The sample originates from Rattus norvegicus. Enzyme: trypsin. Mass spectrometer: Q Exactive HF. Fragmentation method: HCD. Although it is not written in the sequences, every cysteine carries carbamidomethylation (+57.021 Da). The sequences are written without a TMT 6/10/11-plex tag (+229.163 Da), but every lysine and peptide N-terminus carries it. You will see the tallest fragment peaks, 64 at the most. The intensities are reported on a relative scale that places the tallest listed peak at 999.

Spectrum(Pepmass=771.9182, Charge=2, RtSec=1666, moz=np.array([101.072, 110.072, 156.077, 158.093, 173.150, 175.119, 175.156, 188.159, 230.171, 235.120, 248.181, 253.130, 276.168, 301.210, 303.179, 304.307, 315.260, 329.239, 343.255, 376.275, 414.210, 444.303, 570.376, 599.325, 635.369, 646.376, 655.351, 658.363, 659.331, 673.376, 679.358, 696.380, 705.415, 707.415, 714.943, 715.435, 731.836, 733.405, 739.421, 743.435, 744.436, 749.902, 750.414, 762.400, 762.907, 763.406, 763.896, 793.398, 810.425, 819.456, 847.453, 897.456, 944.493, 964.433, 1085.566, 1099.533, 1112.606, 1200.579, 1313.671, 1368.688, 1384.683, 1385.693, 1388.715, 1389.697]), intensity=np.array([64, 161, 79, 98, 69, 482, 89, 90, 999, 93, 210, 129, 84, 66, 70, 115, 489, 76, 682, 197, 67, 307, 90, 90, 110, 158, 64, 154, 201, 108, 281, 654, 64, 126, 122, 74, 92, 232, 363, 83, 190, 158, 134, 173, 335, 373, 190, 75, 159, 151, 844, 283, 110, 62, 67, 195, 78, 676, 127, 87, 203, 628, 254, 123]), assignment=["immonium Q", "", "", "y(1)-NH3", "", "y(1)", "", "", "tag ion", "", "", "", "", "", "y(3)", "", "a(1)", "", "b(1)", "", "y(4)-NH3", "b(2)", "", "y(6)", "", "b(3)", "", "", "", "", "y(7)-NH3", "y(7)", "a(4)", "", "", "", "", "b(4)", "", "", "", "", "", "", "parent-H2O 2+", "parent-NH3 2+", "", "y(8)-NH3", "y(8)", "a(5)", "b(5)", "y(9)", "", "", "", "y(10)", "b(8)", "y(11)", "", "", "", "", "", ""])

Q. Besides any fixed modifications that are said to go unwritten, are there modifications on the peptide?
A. Yes, the following: oxidation on W3.

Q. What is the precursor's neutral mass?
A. From (m/z − 1.00728) × 2 we get 1541.822 Da.

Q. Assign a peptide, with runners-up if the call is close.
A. ITW(ox)SNPPAQGAR
Posterior probability: 90%
Lower-ranked matches: none close

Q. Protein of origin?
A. Aspartate aminotransferase, cytoplasmic (Got1, P13221), residues 294 to 305.

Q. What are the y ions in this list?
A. y1, y3, y6, y7, y8, y9, y10 and y11.